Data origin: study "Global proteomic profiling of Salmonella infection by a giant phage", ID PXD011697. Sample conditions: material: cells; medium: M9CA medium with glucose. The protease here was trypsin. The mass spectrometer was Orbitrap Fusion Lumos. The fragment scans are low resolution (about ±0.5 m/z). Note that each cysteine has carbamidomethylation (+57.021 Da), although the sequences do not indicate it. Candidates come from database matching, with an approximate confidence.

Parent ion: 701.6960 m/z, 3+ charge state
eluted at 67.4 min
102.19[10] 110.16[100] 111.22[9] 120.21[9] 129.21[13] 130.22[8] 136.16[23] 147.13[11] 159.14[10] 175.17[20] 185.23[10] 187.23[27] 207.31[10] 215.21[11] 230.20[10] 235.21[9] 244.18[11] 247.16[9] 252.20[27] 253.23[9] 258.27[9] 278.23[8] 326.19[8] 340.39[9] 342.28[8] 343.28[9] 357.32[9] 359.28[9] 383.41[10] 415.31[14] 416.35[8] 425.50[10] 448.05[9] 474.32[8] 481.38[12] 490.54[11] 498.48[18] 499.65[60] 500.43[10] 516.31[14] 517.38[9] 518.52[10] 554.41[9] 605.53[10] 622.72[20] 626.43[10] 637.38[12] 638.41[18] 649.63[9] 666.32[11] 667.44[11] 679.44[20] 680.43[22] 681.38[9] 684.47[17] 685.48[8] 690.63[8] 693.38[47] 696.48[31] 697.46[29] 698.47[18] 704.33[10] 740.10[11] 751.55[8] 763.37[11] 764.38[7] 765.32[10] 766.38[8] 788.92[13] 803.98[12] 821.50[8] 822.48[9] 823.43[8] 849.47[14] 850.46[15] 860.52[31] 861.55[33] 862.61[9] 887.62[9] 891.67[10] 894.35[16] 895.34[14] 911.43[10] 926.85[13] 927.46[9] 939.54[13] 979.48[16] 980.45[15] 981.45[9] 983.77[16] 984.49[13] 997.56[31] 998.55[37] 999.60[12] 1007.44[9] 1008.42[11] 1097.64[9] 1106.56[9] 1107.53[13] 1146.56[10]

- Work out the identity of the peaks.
  175.17	y1 +R
498.48	y4 +PLL
626.43	y5 +Q
697.46	y6 +A
860.52	y7 +Y
997.56	y8 +H
499.65	y8^2+
605.53	y10^2+ +LV
983.77	y17^2+
252.20	b2 +HN
666.32	b6
765.32	b7 +V
894.35	b8 +E
1007.44	b9 +L
1106.56	b10 +V
481.38	y4-NH3
679.44	y6-H2O
680.43	y6-NH3
110.16	H immonium
136.16	Y immonium
681.38	y6-NH3 iso1

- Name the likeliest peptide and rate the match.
    HNANDNVELVHYAQPLLR 0.99

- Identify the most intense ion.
  The identity of the m/z 110.16 peak is H immonium: the immonium ion of histidine.

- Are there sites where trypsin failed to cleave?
  No missed cleavages.

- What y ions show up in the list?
  y1, y4, y5, y6, y7, y8, y10 and y17.